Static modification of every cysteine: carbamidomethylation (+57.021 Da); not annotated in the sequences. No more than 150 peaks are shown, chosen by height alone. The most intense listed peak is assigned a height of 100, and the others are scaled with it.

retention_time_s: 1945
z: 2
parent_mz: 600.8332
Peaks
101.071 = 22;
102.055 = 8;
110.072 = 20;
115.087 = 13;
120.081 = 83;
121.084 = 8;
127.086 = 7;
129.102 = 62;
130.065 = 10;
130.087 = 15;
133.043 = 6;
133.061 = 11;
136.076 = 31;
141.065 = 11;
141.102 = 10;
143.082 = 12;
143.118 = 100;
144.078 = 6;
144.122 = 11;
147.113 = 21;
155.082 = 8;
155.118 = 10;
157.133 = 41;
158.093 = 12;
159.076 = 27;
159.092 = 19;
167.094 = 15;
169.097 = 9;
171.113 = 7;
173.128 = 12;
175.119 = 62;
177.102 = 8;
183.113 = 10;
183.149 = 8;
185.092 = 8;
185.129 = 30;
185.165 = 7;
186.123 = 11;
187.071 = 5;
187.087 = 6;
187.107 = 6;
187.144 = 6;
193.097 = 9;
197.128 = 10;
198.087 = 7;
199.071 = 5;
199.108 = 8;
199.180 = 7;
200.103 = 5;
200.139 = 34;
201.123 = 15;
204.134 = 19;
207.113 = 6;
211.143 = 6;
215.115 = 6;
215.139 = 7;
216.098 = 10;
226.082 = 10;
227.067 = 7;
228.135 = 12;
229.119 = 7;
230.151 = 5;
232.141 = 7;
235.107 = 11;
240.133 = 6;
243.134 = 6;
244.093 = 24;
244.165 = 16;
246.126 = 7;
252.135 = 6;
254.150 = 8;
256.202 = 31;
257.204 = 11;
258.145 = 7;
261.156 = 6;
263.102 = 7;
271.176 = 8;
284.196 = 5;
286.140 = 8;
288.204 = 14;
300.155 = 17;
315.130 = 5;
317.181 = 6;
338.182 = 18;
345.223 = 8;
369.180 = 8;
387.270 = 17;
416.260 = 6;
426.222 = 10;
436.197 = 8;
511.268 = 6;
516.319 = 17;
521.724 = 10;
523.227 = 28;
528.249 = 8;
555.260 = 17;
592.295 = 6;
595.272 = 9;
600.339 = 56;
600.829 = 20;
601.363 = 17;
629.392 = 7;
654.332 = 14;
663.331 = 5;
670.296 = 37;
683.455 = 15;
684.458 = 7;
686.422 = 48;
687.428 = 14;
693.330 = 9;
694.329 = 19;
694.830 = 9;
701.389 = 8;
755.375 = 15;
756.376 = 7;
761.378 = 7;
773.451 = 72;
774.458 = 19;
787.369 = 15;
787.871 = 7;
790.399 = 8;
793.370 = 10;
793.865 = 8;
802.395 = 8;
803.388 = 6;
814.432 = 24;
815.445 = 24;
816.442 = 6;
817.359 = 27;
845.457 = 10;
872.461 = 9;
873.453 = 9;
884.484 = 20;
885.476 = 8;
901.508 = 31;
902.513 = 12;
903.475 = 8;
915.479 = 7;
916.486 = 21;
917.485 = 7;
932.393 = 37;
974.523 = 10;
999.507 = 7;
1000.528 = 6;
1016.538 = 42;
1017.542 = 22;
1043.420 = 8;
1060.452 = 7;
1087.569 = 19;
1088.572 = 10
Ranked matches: {"LADQSGLEVIR": "firm, 99%"}
Mods: none
Theoretical neutral mass: 1199.6510 Da
Error: +0.7 ppm
Explained intensity: 27%
Backbone bonds with an ion: 10 of 10
From protein: Large ribosomal subunit protein mL43 (MRPL43, A0A3Q2KUL4)
Neutral mass: 1199.652 Da
Order taken from the database: none
Fragment ions:
175.119	y1
288.204	y2
387.270	y3
516.319	y4
629.392	y5
686.422	y6
773.451	y7
901.508	y8
1016.538	y9
1087.569	y10
185.129	b2
300.155	b3
158.093	y1-NH3
271.176	y2-NH3
884.484	y8-NH3
999.507	y9-NH3
157.133	a2
600.829	precursor²⁺
240.133	int SGL-H2O
258.145	int SGL
315.130	int ADQ
101.071	immonium Q
102.055	immonium E
687.428	y6 isotope
774.458	y7 isotope
902.513	y8 isotope
1017.542	y9 isotope
1088.572	y10 isotope
Probably co-isolated: AAQDFFSTCR, charge 2, m/z 601.77; its peaks: b2 143.082, y3 436.197, y4 523.227, y5 670.296, y7 932.393, y8 1060.452

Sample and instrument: The biological source of the sample is Equus caballus. Conditions of this sample: material: embryo (conceptus). The sample was digested using trypsin. Data were collected with HCD fragmentation on Q Exactive HF.